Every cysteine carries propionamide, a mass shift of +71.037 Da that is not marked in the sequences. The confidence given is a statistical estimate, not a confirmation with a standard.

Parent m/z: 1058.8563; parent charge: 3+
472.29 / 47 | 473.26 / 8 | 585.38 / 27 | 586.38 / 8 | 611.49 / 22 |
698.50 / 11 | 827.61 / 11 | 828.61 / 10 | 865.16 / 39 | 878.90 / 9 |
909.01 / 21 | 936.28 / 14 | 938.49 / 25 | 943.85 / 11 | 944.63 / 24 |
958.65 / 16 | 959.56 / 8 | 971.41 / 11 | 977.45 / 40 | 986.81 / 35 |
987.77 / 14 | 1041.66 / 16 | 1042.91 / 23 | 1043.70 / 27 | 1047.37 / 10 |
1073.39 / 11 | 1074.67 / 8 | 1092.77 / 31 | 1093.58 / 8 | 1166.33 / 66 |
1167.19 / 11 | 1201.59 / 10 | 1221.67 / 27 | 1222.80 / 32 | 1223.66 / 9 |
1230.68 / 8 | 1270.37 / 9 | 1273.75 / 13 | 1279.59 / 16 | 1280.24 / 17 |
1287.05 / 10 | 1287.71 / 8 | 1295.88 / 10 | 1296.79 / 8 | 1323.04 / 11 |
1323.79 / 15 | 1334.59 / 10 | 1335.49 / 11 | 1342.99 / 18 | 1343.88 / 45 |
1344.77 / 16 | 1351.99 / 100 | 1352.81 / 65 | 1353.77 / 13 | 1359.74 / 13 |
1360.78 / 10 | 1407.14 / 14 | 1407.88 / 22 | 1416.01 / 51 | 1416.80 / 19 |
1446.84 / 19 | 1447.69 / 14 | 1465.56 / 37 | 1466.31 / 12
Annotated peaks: [(472.29, "y4"), (585.38, "y5"), (698.50, "y6"), (827.61, "y7"), (958.65, "y8"), (865.16, "y15++"), (1279.59, "y23++"), (1073.39, "b10"), (1201.59, "b11"), (1359.74, "b13"), (1446.84, "b14"), (1295.88, "b24++"), (1351.99, "b25++"), (473.26, "y4 isotope"), (586.38, "y5 isotope"), (959.56, "y8 isotope"), (1360.78, "b13 isotope"), (1447.69, "b14 isotope")]
Sequence: LTNSSDKNNVQSASPNNMNSLMELLPSLR, 90%
Molecular formula: C130H220N40O48S2 | Precursor error: +0.8 ppm | Matched intensity: 29% | Cleavages seen: 10 of 28 | Order not shown by the fragments: L1-D6, K7-V10, S12-A13, P15-L21, P26-R29

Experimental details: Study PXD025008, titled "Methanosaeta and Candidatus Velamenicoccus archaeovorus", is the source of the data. Experimental condition: run type: fraction series; organism: Methanosaeta and Candidatus Velamenicoccus archaeovorus (enrichment culture); material: cells; medium: methanogenic medium with limonene as carbon source; extract: 10 000 S pellet (10kS cells); fraction: gel slice 04. Protein digestion was performed with trypsin. Peptides were fragmented with CID and the spectra were recorded on LTQ Orbitrap Velos. Low-resolution MS/MS; allow 0.5 m/z on fragment masses.